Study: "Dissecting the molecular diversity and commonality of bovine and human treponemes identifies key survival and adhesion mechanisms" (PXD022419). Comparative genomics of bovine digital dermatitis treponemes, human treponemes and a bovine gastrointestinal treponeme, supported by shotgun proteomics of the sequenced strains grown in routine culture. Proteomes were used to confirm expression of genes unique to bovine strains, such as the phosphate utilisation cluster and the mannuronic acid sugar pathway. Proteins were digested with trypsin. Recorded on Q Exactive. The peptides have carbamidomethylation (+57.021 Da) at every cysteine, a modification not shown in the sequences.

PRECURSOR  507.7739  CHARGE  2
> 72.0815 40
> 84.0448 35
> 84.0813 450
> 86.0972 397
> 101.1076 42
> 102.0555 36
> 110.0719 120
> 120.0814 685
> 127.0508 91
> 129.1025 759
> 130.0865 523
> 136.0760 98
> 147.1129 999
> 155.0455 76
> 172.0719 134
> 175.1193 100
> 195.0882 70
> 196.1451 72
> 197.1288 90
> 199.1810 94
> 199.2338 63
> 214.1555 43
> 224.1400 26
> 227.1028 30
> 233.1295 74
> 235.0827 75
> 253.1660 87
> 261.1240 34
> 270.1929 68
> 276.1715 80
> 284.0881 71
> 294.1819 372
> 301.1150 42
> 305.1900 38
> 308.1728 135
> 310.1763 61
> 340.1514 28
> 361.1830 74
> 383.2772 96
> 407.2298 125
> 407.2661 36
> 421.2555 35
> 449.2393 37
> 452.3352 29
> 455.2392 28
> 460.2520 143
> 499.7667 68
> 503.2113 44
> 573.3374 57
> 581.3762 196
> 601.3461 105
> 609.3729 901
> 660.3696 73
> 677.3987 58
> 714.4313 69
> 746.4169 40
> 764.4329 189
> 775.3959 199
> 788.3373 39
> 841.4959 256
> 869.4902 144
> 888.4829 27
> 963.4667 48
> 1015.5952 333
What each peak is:
147.11  y1
294.18  y2
407.27  y3
601.35  y5
714.43  y6
172.07  b2
301.12  b3
361.18  b7^2
129.10  y1-H2O
130.09  y1-NH3
276.17  y2-H2O
155.05  b2-NH3
284.09  b3-NH3
308.17  LGH internal
421.26  LGHI internal
455.24  GHIF internal
84.04  imm E-H2O
84.08  imm K-NH3
86.10  imm L/I
101.11  imm K
102.06  imm E
110.07  imm H
120.08  imm F
Possible sequences:
- GNELGHIFK | secure
Calculated monoisotopic mass: 1013.5294 Da | Precursor mass error: +3.8 ppm | Share of listed intensity explained: 55% | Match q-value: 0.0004 | Precursor neutral mass: 1013.533 Da | Residues whose order the peaks leave open: G1-N2, G5-H6
Apparently also in the isolation window: LRLPEPYK/2 at m/z 508.30, with b2 270.19, y2 310.18, b3 383.28, y3 407.23, b5 609.37, b7 869.49